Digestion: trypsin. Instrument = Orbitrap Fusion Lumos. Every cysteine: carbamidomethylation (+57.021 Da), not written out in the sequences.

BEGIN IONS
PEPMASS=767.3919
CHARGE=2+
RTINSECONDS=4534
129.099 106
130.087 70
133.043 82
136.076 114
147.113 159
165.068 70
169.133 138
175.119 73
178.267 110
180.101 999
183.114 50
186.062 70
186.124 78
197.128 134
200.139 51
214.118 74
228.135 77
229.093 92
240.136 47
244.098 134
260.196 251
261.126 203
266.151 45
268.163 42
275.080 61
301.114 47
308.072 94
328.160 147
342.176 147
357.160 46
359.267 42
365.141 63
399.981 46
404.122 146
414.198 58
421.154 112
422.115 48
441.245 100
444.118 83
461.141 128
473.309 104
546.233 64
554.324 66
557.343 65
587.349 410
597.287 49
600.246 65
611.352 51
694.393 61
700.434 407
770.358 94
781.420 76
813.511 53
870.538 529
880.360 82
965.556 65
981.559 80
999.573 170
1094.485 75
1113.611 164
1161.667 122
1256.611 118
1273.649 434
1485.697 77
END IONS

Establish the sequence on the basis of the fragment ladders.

With a charge of 2+, the precursor at m/z 767.3919 amounts to 1532.769 Da as a neutral molecule.

Start at 19.018 (water plus a proton) and follow the y series from the C-terminus:
y1 147.113: +128.095 = K
y2 260.196: +113.083 = L/I
y3 359.267: +99.071 = V
y4 473.309: +114.042 = N
y5 587.349: +114.040 = N
y6 700.434: +113.085 = L/I
y7 813.511: +113.077 = L/I
y8 870.538: +57.027 = G
y9 999.573: +129.035 = E
y10 1113.611: +114.038 = N
y11 1273.649: +160.038 = C(+57.02)
The last y ion falls 260.13 short of MH+, which corresponds to a gap, perhaps L/I + M(+15.99), or P + Y

Here is the b series, read from the N-terminus and starting from a proton (1.007):
b2 261.126: +260.119 = a gap, perhaps L/I + M(+15.99), or P + Y
b3 421.154: +160.028 = C(+57.02)

Sequence with mass gaps: [gap 260.119]CNEGLLNNVLK. Any L could be I.

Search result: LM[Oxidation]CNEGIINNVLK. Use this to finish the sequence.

260.119 Da is LM[Oxidation], whose residues add up to 260.119.
Total: 1532.769 Da calculated, 1532.769 Da from the precursor.

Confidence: 0.99
Assignments:
130.087 → y1-NH3+
133.043 → imm C(cam)
147.113 → y1+
186.124 → internal-NV-CO
197.128 → b2-CH4SO+
200.139 → internal-IN-CO
214.118 → internal-NV
228.135 → internal-IN
229.093 → internal-NN
260.196 → y2+
261.126 → b2+
275.080 → internal-CN
301.114 → internal-NEG
308.072 → internal-M[Oxidation]C
328.160 → internal-NNV
342.176 → internal-INN
357.160 → b3-CH4SO+
359.267 → y3+
404.122 → internal-CNE
414.198 → internal-NEGI
421.154 → b3+
422.115 → internal-M[Oxidation]CN
441.245 → internal-INNV
461.141 → internal-CNEG
473.309 → y4+
587.349 → y5+
600.246 → b5-CH4SO+
700.434 → y6+
813.511 → y7+
870.538 → y8+
981.559 → y9-H2O+
999.573 → y9+
1113.611 → y10+
1256.611 → y11-NH3+
1273.649 → y11+